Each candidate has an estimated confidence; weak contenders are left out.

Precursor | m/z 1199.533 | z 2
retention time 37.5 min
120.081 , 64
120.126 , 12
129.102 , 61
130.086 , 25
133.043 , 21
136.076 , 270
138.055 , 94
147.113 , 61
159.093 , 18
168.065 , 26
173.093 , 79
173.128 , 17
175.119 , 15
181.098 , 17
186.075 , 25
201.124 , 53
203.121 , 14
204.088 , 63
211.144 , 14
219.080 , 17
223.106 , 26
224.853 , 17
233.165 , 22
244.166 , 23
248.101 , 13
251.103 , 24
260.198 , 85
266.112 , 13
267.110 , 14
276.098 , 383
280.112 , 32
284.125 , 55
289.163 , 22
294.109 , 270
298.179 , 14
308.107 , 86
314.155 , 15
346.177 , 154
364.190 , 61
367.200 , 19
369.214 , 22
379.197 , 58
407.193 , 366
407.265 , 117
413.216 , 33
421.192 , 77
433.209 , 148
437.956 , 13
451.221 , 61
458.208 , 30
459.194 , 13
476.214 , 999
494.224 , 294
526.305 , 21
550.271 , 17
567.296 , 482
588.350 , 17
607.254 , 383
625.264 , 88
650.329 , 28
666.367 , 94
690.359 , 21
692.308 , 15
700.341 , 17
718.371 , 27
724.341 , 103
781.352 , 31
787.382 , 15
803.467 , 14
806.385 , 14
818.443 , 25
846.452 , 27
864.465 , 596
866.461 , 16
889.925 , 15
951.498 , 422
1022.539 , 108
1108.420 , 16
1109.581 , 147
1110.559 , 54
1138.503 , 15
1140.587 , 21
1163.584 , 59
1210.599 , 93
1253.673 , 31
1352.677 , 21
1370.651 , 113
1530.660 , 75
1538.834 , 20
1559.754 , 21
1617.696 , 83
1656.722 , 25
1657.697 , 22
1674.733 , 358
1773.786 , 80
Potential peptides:
1) [Carbamyl]-SYLSMVGSC[Carbamidomethyl]C[Carbamidomethyl]TSASPTVC[Carbamidomethyl]FLK (highly likely)
Mods: carbamylation on the N-terminus, carbamidomethylation on C9, carbamidomethylation on C10 and carbamidomethylation on C18
Cleavages seen: 18 of 20
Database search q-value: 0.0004
Taxon: Homo sapiens
Measured neutral mass: 2397.051 Da
Residues the ladder does not order: S1-Y2, P15-T16
What each peak is: 120.081 imm. F; 129.102 y1-H2O; 130.086 y1-NH3; 133.043 imm. C(cam); 136.076 imm. Y; 147.113 y1; 173.128 int. LS-CO; 201.124 int. LS; 219.080 int. SM; 260.198 y2; 266.112 a2; 276.098 b2-H2O; 280.112 int. C[Carbamidomethyl]F-CO; 294.109 b2; 308.107 int. C[Carbamidomethyl]F; 346.177 int. YLS-H2O; 364.190 int. YLS; 379.197 a3; 407.193 b3; 407.265 y3; 421.192 int. C[Carbamidomethyl]FL; 458.208 int. PTVC[Carbamidomethyl]; 476.214 b4-H2O; 494.224 b4; 550.271 y4-NH3; 567.296 y4; 607.254 b5-H2O; 625.264 b5; 666.367 y5; 724.341 b6; 781.352 b7; 846.452 y7-H2O; 864.465 y7; 951.498 y8; 1022.539 y9; 1109.581 y10; 1210.599 y11; 1370.651 y12; 1530.660 y13; 1617.696 y14; 1656.722 y15-H2O; 1657.697 y15-NH3; 1674.733 y15; 1773.786 y16

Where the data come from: Sample origin: Homo sapiens. Serum diluted in 8 M urea, reduced (DTT), alkylated (IAA), trypsin digested, SepPak desalted; 500 ng on EASY-nLC 1200 with 40 cm C18 column, Q Exactive HF, data-dependent top-15 HCD. Sample details: material: serum; clinical group: HLA-conferred type 1 diabetes risk. Protease used: trypsin. Run on Q Exactive HF, fragmented with HCD.